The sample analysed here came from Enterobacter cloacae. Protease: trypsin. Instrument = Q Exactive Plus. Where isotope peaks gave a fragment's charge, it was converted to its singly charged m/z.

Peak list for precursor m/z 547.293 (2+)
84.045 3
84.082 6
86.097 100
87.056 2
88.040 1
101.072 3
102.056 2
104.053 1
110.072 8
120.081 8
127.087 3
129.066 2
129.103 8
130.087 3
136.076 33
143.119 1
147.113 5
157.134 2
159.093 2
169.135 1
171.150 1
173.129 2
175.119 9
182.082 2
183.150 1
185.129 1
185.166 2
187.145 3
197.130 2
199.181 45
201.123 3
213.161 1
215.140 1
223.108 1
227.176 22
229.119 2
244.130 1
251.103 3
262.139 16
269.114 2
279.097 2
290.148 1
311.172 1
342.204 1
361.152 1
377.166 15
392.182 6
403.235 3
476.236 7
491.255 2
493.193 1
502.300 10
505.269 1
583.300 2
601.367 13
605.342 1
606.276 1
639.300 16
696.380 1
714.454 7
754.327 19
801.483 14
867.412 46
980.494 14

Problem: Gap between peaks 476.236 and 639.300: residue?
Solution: Measured gap 163.064 versus residue mass 163.063: a match to tyrosine (Y).

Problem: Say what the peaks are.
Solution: 147.11 -> y1, 262.14 -> y2, 377.17 -> y3, 476.24 -> y4, 639.30 -> y5, 754.33 -> y6, 867.41 -> y7, 980.49 -> y8, 227.18 -> b2, 129.10 -> y1-H2O, 130.09 -> y1-NH3, 244.13 -> y2-H2O, 199.18 -> a2, 201.12 -> internal LD-CO, 229.12 -> internal LD, 251.10 -> internal DY-CO, 279.10 -> internal DY, 342.20 -> internal LLD, 392.18 -> internal LDY, 493.19 -> internal DYVD, 505.27 -> internal LLDY, 84.08 -> immonium K-NH3, 86.10 -> immonium L/I, 88.04 -> immonium D, 136.08 -> immonium Y

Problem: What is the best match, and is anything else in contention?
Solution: ILLDYVDDK
Estimated confidence: 0.99

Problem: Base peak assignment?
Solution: The ion immonium L/I gives the peak at m/z 86.097; it corresponds to the immonium ion of leucine or isoleucine.

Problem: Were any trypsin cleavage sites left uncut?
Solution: The peptide contains none.

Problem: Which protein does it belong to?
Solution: DEAD/DEAH box helicase family protein (HWQ14_10605, A0A7H8UE78), residues 231 to 239.

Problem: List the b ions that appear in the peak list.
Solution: b2.